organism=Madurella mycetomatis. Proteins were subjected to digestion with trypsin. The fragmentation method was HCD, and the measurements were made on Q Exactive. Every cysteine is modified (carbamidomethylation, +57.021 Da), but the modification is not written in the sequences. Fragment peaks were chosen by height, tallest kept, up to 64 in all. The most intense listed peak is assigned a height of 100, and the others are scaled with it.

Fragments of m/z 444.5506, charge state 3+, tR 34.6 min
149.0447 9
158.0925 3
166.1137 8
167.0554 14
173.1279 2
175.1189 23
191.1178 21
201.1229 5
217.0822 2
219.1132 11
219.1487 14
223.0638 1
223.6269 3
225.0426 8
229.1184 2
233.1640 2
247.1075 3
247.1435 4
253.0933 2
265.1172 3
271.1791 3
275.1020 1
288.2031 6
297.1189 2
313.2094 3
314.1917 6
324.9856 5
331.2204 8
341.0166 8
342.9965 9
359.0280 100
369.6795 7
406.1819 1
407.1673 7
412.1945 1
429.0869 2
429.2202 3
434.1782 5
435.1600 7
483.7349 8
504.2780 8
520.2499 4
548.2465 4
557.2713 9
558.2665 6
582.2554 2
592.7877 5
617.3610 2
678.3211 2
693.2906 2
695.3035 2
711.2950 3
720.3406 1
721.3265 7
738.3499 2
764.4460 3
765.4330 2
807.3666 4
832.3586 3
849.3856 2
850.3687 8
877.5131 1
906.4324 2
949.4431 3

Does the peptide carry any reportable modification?
None.

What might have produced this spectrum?
#1 FAFVEYEDRR 0.99

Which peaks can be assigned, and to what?
175.1189	y1
191.1178	a2
219.1132	b2
557.2713	y8 2+
331.2204	y2
850.3687	y6-NH3
483.7349	y7 2+
166.1137	y2 2+
721.3265	y5-NH3
369.6795	y5 2+
314.1917	y2-NH3
558.2665	y4-NH3
592.7877	y9 2+
313.2094	y2-H2O
158.0925	y1-NH3
949.4431	y7-NH3
223.6269	y3 2+
429.2202	y3-NH3
849.3856	y6-H2O
738.3499	y5
720.3406	y5-H2O